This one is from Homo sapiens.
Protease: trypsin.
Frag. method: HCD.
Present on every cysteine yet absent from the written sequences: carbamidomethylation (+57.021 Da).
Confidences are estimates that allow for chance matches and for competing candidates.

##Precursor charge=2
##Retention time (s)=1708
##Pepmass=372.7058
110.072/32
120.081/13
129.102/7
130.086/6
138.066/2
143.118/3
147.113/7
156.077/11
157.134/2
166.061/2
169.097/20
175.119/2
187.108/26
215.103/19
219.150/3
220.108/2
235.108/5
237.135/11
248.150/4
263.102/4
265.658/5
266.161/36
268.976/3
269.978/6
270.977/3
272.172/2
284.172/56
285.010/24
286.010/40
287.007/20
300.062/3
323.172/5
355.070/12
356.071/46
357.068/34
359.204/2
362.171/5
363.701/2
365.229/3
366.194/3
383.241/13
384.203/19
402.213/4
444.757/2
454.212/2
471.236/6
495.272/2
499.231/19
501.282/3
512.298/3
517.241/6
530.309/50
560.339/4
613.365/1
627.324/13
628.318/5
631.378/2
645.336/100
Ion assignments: y1 +K 147.113, y2 +H 284.172, y3 +V 383.241, y4 +F 530.309, y4++ 265.658, y5 +D 645.336, y5++ 323.172, b2 +VD 215.103, b3 +F 362.171, y1-H2O 129.102, y1-NH3 130.086, y2-H2O 266.161, y3-H2O 365.229, y4-H2O 512.298, y5-H2O 627.324, a2 187.108, precursor-H2O++ 363.701, internal-DF-CO 235.108, internal-VH 237.135, internal-DF 263.102, internal-FVH 384.203, internal-DFVH 499.231, immonium H 110.072, immonium F 120.081
Proposed peptide: VDFVHK
Probability: 0.99
Matched intensity: 62% | Protein match: NAD-dependent protein lipoamidase sirtuin-4, mitochondrial (SIRT4, Q9Y6E7) | Residues: 243-248